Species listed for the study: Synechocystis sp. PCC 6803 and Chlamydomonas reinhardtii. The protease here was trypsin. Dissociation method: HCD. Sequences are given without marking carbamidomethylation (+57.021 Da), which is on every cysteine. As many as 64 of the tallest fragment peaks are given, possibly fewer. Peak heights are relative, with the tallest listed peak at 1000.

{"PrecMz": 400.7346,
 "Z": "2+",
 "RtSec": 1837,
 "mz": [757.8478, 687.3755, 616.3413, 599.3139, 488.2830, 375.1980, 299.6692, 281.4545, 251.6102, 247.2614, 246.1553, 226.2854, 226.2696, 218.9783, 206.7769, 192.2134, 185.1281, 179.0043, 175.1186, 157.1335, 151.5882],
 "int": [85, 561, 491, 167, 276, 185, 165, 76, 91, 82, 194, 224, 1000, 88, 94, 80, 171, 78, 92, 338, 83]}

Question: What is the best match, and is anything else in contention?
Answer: IAQLEAR - 0.99

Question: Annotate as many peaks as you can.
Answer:
175.1186  y1
246.1553  y2
375.1980  y3
488.2830  y4
616.3413  y5
687.3755  y6
185.1281  b2
599.3139  y5-NH3
299.6692  y5-H2O^2
157.1335  a2

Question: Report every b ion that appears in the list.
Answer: b2.